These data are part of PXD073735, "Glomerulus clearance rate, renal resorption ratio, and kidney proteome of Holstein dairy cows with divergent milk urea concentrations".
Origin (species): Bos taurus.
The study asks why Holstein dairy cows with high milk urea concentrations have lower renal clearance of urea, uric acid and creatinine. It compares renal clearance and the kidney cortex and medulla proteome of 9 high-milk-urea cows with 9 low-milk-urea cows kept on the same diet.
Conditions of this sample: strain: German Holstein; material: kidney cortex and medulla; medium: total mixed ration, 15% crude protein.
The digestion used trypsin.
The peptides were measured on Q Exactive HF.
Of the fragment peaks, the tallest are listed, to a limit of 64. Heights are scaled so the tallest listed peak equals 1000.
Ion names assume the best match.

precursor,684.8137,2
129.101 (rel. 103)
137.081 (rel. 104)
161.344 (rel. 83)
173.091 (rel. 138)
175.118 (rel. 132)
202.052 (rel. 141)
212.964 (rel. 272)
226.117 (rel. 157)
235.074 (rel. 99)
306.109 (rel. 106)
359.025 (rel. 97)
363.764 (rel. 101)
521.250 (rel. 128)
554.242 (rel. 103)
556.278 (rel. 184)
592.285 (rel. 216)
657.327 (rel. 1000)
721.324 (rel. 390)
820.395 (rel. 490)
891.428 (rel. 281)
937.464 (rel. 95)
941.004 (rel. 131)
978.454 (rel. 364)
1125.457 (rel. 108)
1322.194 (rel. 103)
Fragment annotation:
175.118 y1
521.250 y4
592.285 y5
721.324 y6
820.395 y7
891.428 y8
978.454 y9
173.091 b2
554.242 y10-H2O++
226.117 b3-H2O
235.074 int M[+15.9949]S
306.109 int AM[+15.9949]S
Leading candidate: ATAM[+15.9949]SAVEAATC[+71.0371]R - 0.99
Mods: oxidation on M4 and propionamide on C12 | Calculated monoisotopic mass: 1367.6173 Da | Error: -3.3 ppm | Backbone bonds with an ion: 8 of 12 | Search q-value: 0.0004 | Protein match: Pyrroline-5-carboxylate reductase 3 (PYCR3, Q58D08) | Position in protein: 257-269 | Species: Bos taurus | Measured neutral mass: 1367.613 Da